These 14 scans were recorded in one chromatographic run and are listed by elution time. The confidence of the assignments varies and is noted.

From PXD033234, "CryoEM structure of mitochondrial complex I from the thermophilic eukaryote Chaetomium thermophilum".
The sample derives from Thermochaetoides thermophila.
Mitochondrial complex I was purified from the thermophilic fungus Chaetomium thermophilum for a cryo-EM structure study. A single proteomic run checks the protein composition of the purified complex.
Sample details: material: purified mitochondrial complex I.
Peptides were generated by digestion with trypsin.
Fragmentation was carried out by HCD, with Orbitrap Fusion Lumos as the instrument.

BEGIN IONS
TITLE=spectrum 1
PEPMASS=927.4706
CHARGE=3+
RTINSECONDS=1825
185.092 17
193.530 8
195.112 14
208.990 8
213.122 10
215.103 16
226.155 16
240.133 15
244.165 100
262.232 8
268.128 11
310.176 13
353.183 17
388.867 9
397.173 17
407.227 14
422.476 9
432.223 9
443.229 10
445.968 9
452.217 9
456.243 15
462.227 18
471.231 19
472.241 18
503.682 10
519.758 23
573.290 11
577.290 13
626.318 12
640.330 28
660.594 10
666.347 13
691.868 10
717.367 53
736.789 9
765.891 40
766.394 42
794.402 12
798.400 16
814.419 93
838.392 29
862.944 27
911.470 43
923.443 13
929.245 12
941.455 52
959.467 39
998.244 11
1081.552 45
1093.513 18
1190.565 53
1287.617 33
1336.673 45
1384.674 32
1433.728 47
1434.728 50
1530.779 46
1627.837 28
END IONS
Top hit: VDEKPSTTTPPPPPPSAPVSSAPSPDPK
Estimated confidence: strong
Bonds covered: 13 of 27
Annotated peaks:
PS internal	185.092
PP internal	195.112
b2	215.103
y2-H2O	226.155
y2	244.165
PPSA internal	353.183
PSPD internal	397.173
y4	456.243
b9-H2O^2+	471.231
b4	472.241
b10-H2O^2+	519.758
b11^2+	577.290
y6	640.330
y15^2+	717.367
y16^2+	765.891
y16^2+ 13C	766.394
y8	798.400
y17^2+	814.419
y18^2+	862.944
y19^2+	911.470
b9-H2O	941.455
b9	959.467
y11	1081.552
y14	1336.673
y15	1433.728
y15 13C	1434.728
y16	1530.779
y17	1627.837

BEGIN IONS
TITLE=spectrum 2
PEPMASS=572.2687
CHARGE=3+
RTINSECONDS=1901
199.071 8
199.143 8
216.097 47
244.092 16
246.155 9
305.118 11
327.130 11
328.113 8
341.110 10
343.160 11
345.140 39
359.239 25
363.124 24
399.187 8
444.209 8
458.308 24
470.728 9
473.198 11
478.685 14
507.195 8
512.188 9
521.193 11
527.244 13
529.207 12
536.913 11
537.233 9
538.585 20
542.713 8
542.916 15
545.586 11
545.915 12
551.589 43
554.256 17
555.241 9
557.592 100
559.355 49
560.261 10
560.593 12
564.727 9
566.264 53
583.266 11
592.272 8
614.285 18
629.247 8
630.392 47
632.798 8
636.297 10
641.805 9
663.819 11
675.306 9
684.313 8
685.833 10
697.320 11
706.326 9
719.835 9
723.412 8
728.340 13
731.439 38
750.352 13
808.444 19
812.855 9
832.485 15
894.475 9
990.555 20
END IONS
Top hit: TNEVAGDGTTTATVLAR + a calcium ion in place of two protons (+37.947 Da) (site open)
Estimated confidence: strong
Annotated peaks:
b2-NH3	199.071
b2	216.097
NE internal	244.092
y2	246.155
b3-H2O	327.130
b3-NH3	328.113
NEV internal	343.160
b3	345.140
y3	359.239
b4	444.209
y4	458.308
y16^3+	538.585
b6-H2O	554.256
b6-NH3	555.241
y5	559.355
p-H2O^3+	566.264
y12-NH3^2+	592.272
y6	630.392
y13^2+	636.297
y14^2+	685.833
y7	731.439
y15^2+	750.352
y8	832.485
y10	990.555

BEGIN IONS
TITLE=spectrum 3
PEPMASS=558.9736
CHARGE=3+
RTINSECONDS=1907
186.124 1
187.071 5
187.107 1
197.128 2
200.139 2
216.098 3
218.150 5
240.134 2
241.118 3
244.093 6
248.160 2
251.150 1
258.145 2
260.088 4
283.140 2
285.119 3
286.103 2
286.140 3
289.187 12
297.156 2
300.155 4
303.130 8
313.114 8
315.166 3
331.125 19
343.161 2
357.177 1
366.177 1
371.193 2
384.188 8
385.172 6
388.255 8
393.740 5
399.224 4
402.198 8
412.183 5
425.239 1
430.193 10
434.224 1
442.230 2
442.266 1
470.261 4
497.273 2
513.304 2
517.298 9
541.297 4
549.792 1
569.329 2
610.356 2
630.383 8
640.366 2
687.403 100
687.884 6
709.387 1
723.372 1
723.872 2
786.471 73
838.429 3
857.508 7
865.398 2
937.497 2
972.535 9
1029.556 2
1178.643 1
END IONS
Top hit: N[Deamidated]GKPVIQVEFKGETK
Estimated confidence: strong
Bonds covered: 8 of 14
Annotated peaks:
b5-H2O^2+	240.134
y2	248.160
b3-H2O	283.140
y4	434.224
b5	497.273
b6	610.356
y12^2+	687.884
y6	709.387
y7	838.429
y8	937.497
y10	1178.643

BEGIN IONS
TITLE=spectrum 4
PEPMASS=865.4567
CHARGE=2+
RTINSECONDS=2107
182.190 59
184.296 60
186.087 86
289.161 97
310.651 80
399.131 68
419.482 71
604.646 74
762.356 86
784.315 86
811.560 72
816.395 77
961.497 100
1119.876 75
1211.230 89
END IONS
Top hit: GQLEVAAVKAPGFGDNR selected as M+1
Estimated confidence: strong
Bonds covered: 4 of 16
Annotated peaks:
b2	186.087
y2	289.161
y7	762.356
y9	961.497

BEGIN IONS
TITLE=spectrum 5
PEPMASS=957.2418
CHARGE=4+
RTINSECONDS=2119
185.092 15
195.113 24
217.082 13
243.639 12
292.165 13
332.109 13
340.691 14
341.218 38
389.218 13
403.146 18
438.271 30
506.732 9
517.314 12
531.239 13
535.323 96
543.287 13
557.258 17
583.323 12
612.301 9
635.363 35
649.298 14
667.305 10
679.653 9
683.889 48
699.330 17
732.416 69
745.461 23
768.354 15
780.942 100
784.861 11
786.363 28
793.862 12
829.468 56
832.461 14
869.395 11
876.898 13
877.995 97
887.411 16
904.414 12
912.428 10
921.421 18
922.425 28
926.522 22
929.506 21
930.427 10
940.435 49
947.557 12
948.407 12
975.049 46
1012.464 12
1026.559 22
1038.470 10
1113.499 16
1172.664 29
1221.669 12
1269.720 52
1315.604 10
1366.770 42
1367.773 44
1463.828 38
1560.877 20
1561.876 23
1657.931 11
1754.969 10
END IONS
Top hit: TDDAKPASPETTTSTTTTAPPPPPPPPPQTTPLPPPPK
Estimated confidence: very strong
Bonds covered: 23 of 37
Annotated peaks:
SP internal	185.092
PP internal	195.113
b2	217.082
PPP internal	292.165
b3	332.109
y3	341.218
PPPP internal	389.218
b4	403.146
y4	438.271
b10^2+	506.732
b5	531.239
y5	535.323
b11^2+	557.258
PPPPPP internal	583.323
y12^2+	635.363
b13-H2O^2+	649.298
y13^2+	683.889
b7	699.330
y14^2+	732.416
y7	745.461
b8-H2O	768.354
y15^2+	780.942
b8	786.363
b16-H2O^2+	793.862
y16^2+	829.468
y17^2+	877.995
y18^2+	926.522
b19-H2O^2+	930.427
y9	947.557
y19^2+	975.049
b10	1012.464
b11	1113.499
y11	1172.664
y12	1269.720
b13	1315.604
y13	1366.770
y13 13C	1367.773
y14	1463.828
y15	1560.877
y15 13C	1561.876
y16	1657.931
y17	1754.969

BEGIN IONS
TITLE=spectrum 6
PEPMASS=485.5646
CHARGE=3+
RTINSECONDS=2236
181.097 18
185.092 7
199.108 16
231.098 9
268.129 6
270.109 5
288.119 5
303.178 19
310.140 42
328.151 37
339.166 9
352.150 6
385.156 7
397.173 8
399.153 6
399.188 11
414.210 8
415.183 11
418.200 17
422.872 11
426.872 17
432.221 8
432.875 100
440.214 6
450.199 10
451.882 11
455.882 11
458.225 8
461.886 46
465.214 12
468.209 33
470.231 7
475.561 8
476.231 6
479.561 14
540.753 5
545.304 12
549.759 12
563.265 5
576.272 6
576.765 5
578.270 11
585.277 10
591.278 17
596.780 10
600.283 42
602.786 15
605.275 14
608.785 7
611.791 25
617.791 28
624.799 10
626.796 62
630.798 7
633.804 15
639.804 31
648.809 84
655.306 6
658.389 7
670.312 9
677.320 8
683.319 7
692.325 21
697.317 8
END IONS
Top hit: ASPTEVSSILEQR + a calcium ion in place of two protons (+37.947 Da) (site open)
Estimated confidence: strong
Annotated peaks:
y2	303.178
b4-H2O	339.166
y3-H2O	414.210
y3	432.221
y11^3+	432.875
y12^3+	461.886
p-H2O^3+	479.561
y9-H2O^2+	540.753
y4	545.304
y9^2+	549.759
y10-H2O^2+	591.278
y10^2+	600.283
y11-H2O^2+	639.804
y11^2+	648.809
y5	658.389
y12-H2O^2+	683.319
y12^2+	692.325

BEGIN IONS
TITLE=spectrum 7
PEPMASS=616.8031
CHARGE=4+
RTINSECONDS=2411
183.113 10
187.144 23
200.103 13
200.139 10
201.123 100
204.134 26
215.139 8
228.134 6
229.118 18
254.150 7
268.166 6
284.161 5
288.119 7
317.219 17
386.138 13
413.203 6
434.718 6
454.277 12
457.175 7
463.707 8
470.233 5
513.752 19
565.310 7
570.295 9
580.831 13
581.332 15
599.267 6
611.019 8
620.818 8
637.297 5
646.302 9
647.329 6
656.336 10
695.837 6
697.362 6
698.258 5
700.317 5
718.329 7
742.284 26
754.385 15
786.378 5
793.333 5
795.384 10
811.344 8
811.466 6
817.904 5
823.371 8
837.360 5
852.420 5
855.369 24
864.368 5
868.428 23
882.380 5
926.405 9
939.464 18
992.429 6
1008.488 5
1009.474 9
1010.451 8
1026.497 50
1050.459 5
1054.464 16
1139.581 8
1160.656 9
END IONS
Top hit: DITTSAEIAQVATISANGDQHIGK, carrying an aluminium ion in place of three protons (+23.958 Da) at an undetermined site
Estimated confidence: strong
Annotated peaks:
IT-CO internal	187.144
AQ internal	200.103
QV-CO internal	200.139
a2	201.123
y2	204.134
IT internal	215.139
QV internal	228.134
b2	229.118
y3	317.219
b4-H2O	413.203
y8^2+	434.718
y4	454.277
y9^2+	470.233
y10^2+	513.752
y5-NH3	565.310
y11^2+	570.295
y12^2+	620.818
y13-H2O^2+	647.329
y13^2+	656.336
y6	697.362
b7	742.284
y7	754.385
b8-H2O	837.360
b8	855.369
y8	868.428
b9	926.405
y9	939.464
y10-H2O	1008.488
y10-NH3	1009.474
y10	1026.497
b10	1054.464
y11	1139.581

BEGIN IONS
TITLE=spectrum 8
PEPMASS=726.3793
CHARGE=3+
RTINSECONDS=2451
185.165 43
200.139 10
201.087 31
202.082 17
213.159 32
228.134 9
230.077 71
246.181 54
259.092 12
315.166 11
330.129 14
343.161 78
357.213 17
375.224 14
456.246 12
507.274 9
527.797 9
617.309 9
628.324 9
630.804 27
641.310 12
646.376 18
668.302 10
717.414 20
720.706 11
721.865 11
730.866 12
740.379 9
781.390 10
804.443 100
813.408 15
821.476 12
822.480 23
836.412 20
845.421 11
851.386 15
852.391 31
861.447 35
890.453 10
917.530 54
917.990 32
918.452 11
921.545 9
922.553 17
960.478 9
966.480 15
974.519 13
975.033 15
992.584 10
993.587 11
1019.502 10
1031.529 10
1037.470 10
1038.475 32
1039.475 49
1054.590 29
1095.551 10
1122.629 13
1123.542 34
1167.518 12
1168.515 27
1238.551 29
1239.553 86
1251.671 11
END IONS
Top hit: NDLLNKDFYHLSAGTIEVK
Estimated confidence: very strong
Bonds covered: 14 of 18
Annotated peaks:
LN-CO internal	200.139
a2	202.082
LN internal	228.134
b2	230.077
y2	246.181
a3	315.166
b3	343.161
y3-H2O	357.213
y3	375.224
b4	456.246
y10^2+	527.797
b10^2+	630.804
y6	646.376
y7	717.414
p-NH3^3+	720.706
b12^2+	730.866
y13^2+	740.379
y8	804.443
b7	813.408
b15-H2O^2+	836.412
b15^2+	845.421
y15^2+	861.447
y9	917.530
y16^2+	917.990
b8	960.478
b17^2+	966.480
y10	1054.590
a9	1095.551
b9	1123.542

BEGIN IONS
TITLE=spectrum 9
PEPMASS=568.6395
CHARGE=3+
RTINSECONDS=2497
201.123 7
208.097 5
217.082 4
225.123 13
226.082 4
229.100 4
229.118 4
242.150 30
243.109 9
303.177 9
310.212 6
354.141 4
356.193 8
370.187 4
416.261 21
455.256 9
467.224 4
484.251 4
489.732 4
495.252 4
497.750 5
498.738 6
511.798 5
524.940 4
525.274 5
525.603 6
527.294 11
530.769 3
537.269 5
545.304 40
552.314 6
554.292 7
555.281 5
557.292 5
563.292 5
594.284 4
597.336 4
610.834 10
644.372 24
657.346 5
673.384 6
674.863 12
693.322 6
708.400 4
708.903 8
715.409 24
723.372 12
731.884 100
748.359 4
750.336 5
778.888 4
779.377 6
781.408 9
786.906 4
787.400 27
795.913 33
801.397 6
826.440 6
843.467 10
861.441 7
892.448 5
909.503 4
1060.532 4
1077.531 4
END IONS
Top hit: LQNQLLEQAVELQR + a sodium ion in place of a proton (+21.982 Da) (site open)
Estimated confidence: strong
Annotated peaks:
VE-CO internal	201.123
b2-NH3	225.123
VE internal	229.118
b2	242.150
QN internal	243.109
y2	303.177
b3	356.193
y3	416.261
b4-NH3	467.224
b4	484.251
y8^2+	497.750
y4-H2O	527.294
y4	545.304
y9^2+	554.292
b5	597.336
y10^2+	610.834
y5	644.372
y11^2+	674.863
y6	715.409
y12-NH3^2+	723.372
y12^2+	731.884
y13-H2O^2+	786.906
y13-NH3^2+	787.400
y13^2+	795.913
y7-NH3	826.440
y7	843.467
b7	861.441
b9	1060.532

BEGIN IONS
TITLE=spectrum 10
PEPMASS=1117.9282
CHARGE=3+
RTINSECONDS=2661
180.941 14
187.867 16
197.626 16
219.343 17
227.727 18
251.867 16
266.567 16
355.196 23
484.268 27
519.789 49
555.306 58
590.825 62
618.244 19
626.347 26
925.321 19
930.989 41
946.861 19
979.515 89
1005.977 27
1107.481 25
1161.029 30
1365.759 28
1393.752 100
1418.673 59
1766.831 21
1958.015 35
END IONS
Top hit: RAPTSVAAAAAAAAAAAPPPVKEEPEVSFAFSVAK selected as M+1
Estimated confidence: weak
Annotated peaks:
b11^2+	484.268
b12^2+	519.789
b13^2+	555.306
b14^2+	590.825
b15^2+	626.347
y17^2+	930.989
y18^2+	979.515
a17	1365.759
b17	1393.752
y18	1958.015

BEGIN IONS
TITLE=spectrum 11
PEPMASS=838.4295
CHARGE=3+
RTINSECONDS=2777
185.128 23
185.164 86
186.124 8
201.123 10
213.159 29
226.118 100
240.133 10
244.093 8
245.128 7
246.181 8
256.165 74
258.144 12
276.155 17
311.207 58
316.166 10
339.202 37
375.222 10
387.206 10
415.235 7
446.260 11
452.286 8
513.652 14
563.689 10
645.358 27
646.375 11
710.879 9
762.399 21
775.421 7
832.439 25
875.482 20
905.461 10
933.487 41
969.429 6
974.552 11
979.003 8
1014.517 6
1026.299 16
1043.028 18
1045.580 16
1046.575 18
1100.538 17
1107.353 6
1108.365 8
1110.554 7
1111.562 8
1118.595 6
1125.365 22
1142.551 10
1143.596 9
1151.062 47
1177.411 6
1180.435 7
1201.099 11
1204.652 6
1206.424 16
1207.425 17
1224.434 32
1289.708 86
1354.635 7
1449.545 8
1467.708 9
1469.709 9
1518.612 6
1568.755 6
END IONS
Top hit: IVTDGAFLQVDQSAITGESLAVEK, carrying a sodium ion in place of a proton (+21.982 Da) at an undetermined site
Estimated confidence: strong
Annotated peaks:
a2	185.164
b2	213.159
DGA internal	244.093
y2-H2O	258.144
y2	276.155
y3	375.222
y4	446.260
y6	646.375
y7	775.421
y8	832.439
y17^2+	905.461
y9	933.487
y18^2+	979.003
y19^2+	1014.517
y20^2+	1043.028
y10	1046.575
y21^2+	1100.538
y22-NH3^2+	1142.551
y22^2+	1151.062
b14	1467.708
y14	1469.709

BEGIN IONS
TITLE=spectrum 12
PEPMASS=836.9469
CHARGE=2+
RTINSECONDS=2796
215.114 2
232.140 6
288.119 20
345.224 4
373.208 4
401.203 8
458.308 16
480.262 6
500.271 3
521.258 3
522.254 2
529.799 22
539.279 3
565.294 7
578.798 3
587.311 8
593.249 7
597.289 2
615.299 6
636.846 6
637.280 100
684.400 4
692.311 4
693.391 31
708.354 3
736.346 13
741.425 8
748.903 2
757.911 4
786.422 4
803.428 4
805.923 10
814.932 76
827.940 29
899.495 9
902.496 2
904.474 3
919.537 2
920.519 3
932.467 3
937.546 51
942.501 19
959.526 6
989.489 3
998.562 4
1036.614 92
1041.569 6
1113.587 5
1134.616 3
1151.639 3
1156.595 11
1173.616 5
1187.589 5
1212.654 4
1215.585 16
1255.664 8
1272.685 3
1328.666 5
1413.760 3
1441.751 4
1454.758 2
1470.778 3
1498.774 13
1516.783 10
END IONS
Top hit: TGEIVDVPVGPELLGR plus a sodium ion in place of a proton (+21.982 Da), site not determined
Estimated confidence: strong
Annotated peaks:
y2-NH3	215.114
y2	232.140
b3	288.119
y3	345.224
a4	373.208
b4	401.203
y4	458.308
b5	500.271
y11-NH3^2+	578.798
y11^2+	587.311
y12^2+	636.846
b6	637.280
y6	684.400
y13^2+	693.391
a7	708.354
b7	736.346
y7	741.425
y14-H2O^2+	748.903
y14^2+	757.911
y15^2+	786.422
p-H2O^2+	827.940
a9	904.474
y9-H2O	919.537
y9-NH3	920.519
b9	932.467
y9	937.546
b10	989.489
y10	1036.614
y11-NH3	1156.595
y11	1173.616
a12	1187.589
b12	1215.585
y12-NH3	1255.664
y12	1272.685
b13	1328.666
a14	1413.760
b14	1441.751
a15	1470.778
b15	1498.774

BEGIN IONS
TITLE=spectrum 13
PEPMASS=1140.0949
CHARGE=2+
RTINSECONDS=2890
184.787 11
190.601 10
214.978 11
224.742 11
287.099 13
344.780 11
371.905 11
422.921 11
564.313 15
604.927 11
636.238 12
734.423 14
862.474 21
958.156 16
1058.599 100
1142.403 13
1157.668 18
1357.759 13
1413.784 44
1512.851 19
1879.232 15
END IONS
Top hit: GFYGGN[Deamidated]GIVGAQVPVGAGLAFAQK
Estimated confidence: strong
Bonds covered: 7 of 23
Annotated peaks:
GGN[Deamidated]G internal	287.099
y5	564.313
b7-H2O	636.238
y7	734.423
y9	862.474
y11	1058.599
y12	1157.668
y15	1413.784
y16	1512.851

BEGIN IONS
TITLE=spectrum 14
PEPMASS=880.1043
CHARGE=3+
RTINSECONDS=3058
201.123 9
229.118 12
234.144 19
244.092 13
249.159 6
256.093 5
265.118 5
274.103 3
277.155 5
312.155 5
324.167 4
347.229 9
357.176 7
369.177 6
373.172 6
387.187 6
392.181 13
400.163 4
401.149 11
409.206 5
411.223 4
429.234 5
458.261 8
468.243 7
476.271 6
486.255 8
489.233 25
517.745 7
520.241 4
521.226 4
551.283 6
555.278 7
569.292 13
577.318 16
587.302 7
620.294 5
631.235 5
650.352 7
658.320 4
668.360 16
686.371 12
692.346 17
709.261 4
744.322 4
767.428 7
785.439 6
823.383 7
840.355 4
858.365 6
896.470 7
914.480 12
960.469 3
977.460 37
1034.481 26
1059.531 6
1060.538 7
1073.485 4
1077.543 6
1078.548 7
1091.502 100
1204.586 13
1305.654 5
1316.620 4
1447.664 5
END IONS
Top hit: LGSEVTVVEYLDQIGGPGMDTEISK selected as M+1
Estimated confidence: very strong
Bonds covered: 19 of 24
Annotated peaks:
VT internal	201.123
EV internal	229.118
y2	234.144
DQ internal	244.092
YL-CO internal	249.159
GSE-H2O internal	256.093
GSE internal	274.103
YL internal	277.155
y3	347.229
LDQ internal	357.176
b4-H2O	369.177
GSEV internal	373.172
b4	387.187
VEY internal	392.181
PGMD internal	401.149
EVTV internal	429.234
y4-H2O	458.261
b5-H2O	468.243
y4	476.271
b5	486.255
y9^2+	489.233
y10^2+	517.745
YLDQ internal	520.241
EYLD internal	521.226
b6-H2O	569.292
y5	577.318
b6	587.302
PGMDTE internal	631.235
b7-H2O	668.360
b7	686.371
y6	692.346
b8-H2O	767.428
b8	785.439
y7	823.383
b9-H2O	896.470
b9	914.480
y9	977.460
y10	1034.481
b10-H2O	1059.531
b10-H2O 13C	1060.538
y11-H2O	1073.485
b10	1077.543
b10 13C	1078.548
y11	1091.502
y12	1204.586
b12	1305.654
y14	1447.664